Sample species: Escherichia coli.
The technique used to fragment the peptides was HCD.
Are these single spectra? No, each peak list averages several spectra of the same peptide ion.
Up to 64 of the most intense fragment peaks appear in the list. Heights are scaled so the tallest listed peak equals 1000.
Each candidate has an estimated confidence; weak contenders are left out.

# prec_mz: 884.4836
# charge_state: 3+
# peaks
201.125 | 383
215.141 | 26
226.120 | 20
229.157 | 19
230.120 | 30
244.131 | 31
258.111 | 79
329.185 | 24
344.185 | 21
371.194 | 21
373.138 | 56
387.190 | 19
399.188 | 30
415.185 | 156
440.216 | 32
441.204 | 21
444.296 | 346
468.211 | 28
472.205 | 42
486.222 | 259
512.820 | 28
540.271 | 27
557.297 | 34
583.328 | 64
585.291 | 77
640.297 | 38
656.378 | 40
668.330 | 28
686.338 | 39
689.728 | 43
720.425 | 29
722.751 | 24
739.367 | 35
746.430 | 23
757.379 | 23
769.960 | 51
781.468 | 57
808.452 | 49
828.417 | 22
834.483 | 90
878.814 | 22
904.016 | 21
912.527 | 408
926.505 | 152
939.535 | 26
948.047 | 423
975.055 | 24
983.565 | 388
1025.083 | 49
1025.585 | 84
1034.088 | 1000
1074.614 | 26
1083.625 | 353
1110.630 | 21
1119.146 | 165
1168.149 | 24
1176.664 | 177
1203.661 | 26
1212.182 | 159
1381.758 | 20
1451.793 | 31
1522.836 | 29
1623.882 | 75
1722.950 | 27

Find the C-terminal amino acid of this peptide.
Arginine, written R.

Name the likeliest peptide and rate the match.
1. DIADAVTAAGVEVAKSEVRLPN(deam)GVLR	secure

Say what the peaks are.
- y4, 444.296
- y6, 656.378
- y9²⁺, 512.820
- y13²⁺, 720.425
- y14²⁺, 769.960
- y15²⁺, 834.483
- y17²⁺, 912.527
- y18²⁺, 948.047
- y19²⁺, 983.565
- y20²⁺, 1034.088
- y21²⁺, 1083.625
- y22²⁺, 1119.146
- y23²⁺, 1176.664
- y24²⁺, 1212.182
- y24³⁺, 808.452
- b4, 415.185
- b5, 486.222
- b6, 585.291
- b7, 686.338
- b8, 757.379
- b9, 828.417
- y17-NH3²⁺, 904.016
- y18-NH3²⁺, 939.535
- y19-NH3²⁺, 975.055
- y20-H2O²⁺, 1025.083
- y20-NH3²⁺, 1025.585
- y21-H2O²⁺, 1074.614
- y22-NH3²⁺, 1110.630
- y23-NH3²⁺, 1168.149
- y24-NH3²⁺, 1203.661
- b5-H2O, 468.211
- b7-H2O, 668.330
- b8-H2O, 739.367
- a2, 201.125
- a4, 387.190
- a6, 557.297
- precursor-NH3³⁺, 878.814
- TAA-H2O internal, 226.120
- TAA internal, 244.131
- ADA internal, 258.111
- IADA internal, 371.194